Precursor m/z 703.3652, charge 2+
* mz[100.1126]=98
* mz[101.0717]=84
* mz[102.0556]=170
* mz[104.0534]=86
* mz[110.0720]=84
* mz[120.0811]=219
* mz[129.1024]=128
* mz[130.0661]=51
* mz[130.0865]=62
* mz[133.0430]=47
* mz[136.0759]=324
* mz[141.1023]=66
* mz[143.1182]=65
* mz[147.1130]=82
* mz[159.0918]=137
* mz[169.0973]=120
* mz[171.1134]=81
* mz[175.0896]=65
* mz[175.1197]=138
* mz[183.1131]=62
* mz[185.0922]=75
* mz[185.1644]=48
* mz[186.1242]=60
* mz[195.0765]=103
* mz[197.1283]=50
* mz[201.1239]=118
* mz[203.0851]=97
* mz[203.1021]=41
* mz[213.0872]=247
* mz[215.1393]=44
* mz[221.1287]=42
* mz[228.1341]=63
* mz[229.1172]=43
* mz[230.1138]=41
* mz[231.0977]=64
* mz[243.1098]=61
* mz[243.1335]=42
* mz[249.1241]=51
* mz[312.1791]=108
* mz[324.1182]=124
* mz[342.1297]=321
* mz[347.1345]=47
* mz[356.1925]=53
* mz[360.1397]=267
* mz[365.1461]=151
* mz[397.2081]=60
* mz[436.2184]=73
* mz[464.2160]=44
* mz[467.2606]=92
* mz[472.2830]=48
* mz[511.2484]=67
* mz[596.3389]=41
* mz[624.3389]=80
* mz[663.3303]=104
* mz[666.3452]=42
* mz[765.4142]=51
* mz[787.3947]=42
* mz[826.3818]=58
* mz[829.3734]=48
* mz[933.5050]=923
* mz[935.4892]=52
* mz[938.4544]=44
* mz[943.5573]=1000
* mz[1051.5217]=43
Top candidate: ETEIPAVENLYK
Conf.: near certain
Chemical formula: C63H100N14O22 | Precursor mass error: +1.6 ppm | Explained intensity: 41% | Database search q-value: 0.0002 | Taxon: Trypanosoma brucei
Explained peaks:
102.0556 → a1
129.1024 → y1-H2O
130.0865 → y1-NH3
136.0759 → imm. Y
147.1130 → y1
203.1021 → a2
213.0872 → b2-H2O
231.0977 → b2
342.1297 → b3-H2O
360.1397 → b3
397.2081 → int PAVE
467.2606 → y8++
511.2484 → int PAVEN
624.3389 → int PAVENL
666.3452 → y5
765.4142 → y6
933.5050 → y8

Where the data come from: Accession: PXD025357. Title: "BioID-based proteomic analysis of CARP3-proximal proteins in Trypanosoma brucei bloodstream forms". Biological source: Trypanosoma brucei. Experimental condition: material: cells; time: bloodstream form. The protein sample was treated with trypsin for digestion. Mass spectrometer used: Q Exactive. Charge deconvolution was applied to those fragments whose charge was readable.